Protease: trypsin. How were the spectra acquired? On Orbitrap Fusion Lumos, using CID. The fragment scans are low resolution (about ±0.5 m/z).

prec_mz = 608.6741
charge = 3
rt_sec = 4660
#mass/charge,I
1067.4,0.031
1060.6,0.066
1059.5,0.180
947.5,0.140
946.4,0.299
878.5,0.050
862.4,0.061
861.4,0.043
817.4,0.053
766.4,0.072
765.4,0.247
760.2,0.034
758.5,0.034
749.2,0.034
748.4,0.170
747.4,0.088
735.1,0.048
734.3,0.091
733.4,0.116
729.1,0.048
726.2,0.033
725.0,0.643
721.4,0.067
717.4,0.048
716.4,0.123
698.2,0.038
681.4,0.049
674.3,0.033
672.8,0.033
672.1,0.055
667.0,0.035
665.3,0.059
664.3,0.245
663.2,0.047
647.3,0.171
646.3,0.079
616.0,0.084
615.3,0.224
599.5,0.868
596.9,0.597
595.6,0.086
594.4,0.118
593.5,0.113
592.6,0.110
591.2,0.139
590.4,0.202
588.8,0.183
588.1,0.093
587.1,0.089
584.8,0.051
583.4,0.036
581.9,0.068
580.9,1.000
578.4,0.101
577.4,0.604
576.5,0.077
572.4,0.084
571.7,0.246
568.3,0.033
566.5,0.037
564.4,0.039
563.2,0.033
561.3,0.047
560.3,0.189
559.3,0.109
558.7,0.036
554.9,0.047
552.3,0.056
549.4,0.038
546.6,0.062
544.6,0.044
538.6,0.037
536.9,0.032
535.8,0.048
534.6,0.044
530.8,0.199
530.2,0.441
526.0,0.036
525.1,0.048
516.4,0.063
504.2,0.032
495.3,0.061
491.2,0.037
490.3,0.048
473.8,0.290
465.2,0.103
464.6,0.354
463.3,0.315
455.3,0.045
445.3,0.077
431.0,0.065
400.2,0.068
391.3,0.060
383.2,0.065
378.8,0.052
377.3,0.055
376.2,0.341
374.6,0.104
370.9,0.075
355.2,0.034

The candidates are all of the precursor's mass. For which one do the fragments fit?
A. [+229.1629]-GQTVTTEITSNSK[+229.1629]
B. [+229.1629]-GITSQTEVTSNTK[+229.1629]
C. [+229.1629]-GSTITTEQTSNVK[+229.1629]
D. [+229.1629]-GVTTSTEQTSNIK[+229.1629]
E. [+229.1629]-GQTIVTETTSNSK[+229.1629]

Result: A, [+229.1629]-GQTVTTEITSNSK[+229.1629].

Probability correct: 99%
Explained peaks: 376.2 y1, 377.3 y1 13C, 445.3 y2-H2O, 463.3 y2, 464.6 b7-H2O++, 473.8 b7++, 504.2 y7++, 530.2 b8++, 559.3 y3-H2O, 560.3 y3-NH3, 561.3 y3-NH3 13C, 577.4 y3, 578.4 y3 13C, 580.9 b9++, 615.3 b4, 647.3 y4-NH3, 664.3 y4, 665.3 y4 13C, 716.4 b5, 717.4 b5 13C, 725.0 b12++, 747.4 y5-H2O, 748.4 y5-NH3, 749.2 y5-NH3 13C, 765.4 y5, 766.4 y5 13C, 817.4 b6, 878.5 y6, 946.4 b7, 947.5 b7 13C, 1059.5 b8, 1060.6 b8 13C